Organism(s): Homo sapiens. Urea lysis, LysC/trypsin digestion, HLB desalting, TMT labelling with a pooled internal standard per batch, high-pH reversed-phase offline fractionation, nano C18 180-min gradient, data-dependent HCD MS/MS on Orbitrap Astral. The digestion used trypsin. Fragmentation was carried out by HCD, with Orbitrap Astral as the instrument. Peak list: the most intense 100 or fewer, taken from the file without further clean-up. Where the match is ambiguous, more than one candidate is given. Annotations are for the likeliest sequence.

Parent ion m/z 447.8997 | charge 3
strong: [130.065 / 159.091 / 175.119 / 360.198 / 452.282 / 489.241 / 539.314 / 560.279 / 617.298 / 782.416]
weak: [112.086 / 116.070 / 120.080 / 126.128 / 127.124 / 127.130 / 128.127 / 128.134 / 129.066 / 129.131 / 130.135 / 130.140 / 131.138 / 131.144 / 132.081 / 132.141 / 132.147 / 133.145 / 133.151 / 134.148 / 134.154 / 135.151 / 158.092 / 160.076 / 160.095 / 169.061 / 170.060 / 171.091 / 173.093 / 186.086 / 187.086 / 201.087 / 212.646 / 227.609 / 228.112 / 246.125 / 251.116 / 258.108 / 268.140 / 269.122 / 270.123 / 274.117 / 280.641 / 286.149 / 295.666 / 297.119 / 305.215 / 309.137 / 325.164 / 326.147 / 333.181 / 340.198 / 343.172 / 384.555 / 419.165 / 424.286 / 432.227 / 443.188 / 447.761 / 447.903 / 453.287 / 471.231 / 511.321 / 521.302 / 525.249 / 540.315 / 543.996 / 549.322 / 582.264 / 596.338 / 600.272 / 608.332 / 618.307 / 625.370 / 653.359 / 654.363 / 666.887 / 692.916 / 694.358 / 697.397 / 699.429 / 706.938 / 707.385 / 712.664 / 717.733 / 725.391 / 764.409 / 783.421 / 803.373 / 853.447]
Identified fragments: 175.119 = y(1); 360.198 = y(3); 489.241 = y(4); 560.279 = y(5); 280.641 = y(5)(2+); 617.298 = y(6); 803.373 = y(7); 452.282 = b(1); 539.314 = b(2); 725.391 = b(3); 782.416 = b(4); 853.447 = b(5); 158.092 = y(1)-NH3; 286.149 = y(2)-NH3; 343.172 = y(3)-NH3; 471.231 = y(4)-H2O; 600.272 = y(6)-NH3; 521.302 = b(2)-H2O; 707.385 = b(3)-H2O; 764.409 = b(4)-H2O; 424.286 = a(1); 511.321 = a(2); 697.397 = a(3); 129.066 = int(GA); 173.093 = int(AE-CO); 186.086 = int(GQ); 201.087 = int(AE); 246.125 = int(SW-CO); 258.108 = int(GAE); 274.117 = int(SW); 112.086 = immonium R-NH3; 120.080 = immonium F; 159.091 = immonium W; 305.215 = tag ion; 126.128 = reporter ion; 127.124 = reporter ion; 127.130 = reporter ion; 128.127 = reporter ion; 128.134 = reporter ion; 129.131 = reporter ion; 130.135 = reporter ion; 130.140 = reporter ion; 131.138 = reporter ion; 131.144 = reporter ion; 132.141 = reporter ion; 132.147 = reporter ion; 133.145 = reporter ion; 133.151 = reporter ion; 134.148 = reporter ion; 134.154 = reporter ion; 135.151 = reporter ion; 160.095 = immonium W+i; 453.287 = b(1)+i; 540.315 = b(2)+i; 618.307 = y(6)+i; 783.421 = b(4)+i
Suggested sequence: (tmtpro)-FSWGAEGQR
Confidence: 99%
Modifications: a TMTpro tag on the N-terminus; Calculated mass: 1340.6798 Da; Precursor error: -1.9 ppm; Bond coverage: 7 of 8; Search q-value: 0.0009; Protein match: Myelin basic protein (MBP, P02686); Species: Homo sapiens; Neutral mass: 1340.677 Da; Order taken from the database: G7-Q8